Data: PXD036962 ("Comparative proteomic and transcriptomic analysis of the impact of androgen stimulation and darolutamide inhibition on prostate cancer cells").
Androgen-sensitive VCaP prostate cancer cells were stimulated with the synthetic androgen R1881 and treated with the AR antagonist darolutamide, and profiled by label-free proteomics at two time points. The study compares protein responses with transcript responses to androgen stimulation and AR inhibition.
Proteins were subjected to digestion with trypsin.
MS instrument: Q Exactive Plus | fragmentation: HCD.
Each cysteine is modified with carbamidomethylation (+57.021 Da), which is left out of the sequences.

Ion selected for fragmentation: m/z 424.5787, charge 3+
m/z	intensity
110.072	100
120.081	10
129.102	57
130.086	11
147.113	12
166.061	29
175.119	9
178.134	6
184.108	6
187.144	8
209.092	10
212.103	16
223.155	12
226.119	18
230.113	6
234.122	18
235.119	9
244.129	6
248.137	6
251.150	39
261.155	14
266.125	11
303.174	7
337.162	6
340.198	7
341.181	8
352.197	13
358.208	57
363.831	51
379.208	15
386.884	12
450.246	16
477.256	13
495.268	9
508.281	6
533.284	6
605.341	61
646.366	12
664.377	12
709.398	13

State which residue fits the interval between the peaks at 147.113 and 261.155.
Taking the difference yields 114.042, in agreement with asparagine (N), residue mass 114.043.

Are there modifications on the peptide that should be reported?
No, none.

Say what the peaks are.
y1+ +K 147.113; y2+ +N 261.155; y3+ +P 358.208; y4+ +H 495.268; y4++ 248.137; y6+ +TL 709.398; y10+++ 386.884; b2+ +IH 251.150; b3+ +Q 379.208; b4+ +A 450.246; b6+ +IT 664.377; y1-H2O+ 129.102; y1-NH3+ 130.086; y2-NH3+ 244.129; y3-H2O+ 340.198; y3-NH3+ 341.181; y4-H2O+ 477.256; b6-H2O+ 646.366; a2+ 223.155; int. PN-CO 184.108; int. PN 212.103; int. HP 235.119; int. HQ 266.125; int. HQA 337.162; int. TLH 352.197; imm. H 110.072

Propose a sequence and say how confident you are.
IHQAITLHPNK
Conf.: secure